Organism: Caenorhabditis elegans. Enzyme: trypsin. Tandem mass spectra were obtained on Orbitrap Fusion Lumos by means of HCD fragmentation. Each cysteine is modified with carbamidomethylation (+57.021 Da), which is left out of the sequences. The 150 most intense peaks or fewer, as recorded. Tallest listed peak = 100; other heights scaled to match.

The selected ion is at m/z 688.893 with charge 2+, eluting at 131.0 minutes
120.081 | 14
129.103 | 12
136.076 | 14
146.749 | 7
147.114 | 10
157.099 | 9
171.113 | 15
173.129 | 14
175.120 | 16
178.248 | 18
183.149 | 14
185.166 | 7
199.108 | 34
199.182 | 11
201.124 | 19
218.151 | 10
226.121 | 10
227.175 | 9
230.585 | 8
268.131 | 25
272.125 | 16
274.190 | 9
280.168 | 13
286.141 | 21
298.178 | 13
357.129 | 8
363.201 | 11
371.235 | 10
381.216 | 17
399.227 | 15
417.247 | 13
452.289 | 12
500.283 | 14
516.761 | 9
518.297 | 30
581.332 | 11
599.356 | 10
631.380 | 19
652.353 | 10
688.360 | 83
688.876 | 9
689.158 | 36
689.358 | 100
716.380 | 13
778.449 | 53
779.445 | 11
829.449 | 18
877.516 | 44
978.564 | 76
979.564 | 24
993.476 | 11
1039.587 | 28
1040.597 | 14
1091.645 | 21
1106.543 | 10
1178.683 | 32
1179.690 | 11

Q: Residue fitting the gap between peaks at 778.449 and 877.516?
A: Observed difference: 99.067. Matching residue: valine (V). Residue mass: 99.068.

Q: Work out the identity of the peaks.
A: 147.114 [y1 +K] | 218.151 [y2 +A] | 417.247 [y5 +GAA] | 518.297 [y6 +T] | 631.380 [y7 +L] | 778.449 [y8 +F] | 877.516 [y9 +V] | 978.564 [y10 +T] | 1091.645 [y11 +L] | 1178.683 [y12 +S] | 199.108 [b2 +TP] | 286.141 [b3 +S] | 399.227 [b4 +L] | 129.103 [y1-H2O] | 201.124 [y2-NH3] | 500.283 [y6-H2O] | 268.131 [b3-H2O] | 381.216 [b4-H2O] | 581.332 [b6-H2O] | 171.113 [a2] | 280.168 [int PSL-H2O] | 298.178 [int PSL] | 120.081 [immonium F] | 979.564 [y10 M+1] | 1179.690 [y12 M+1]

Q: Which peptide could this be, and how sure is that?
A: TPSLTVFLTGAAAK
How sure: 99%
Alternative assignments: -

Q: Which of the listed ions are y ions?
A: y1, y2, y5, y6, y7, y8, y9, y10, y11 and y12.

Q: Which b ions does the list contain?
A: b2, b3 and b4.

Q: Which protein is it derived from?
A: DNA-directed RNA polymerase II subunit RPB1 (ama-1, P16356), residues 1130 to 1143.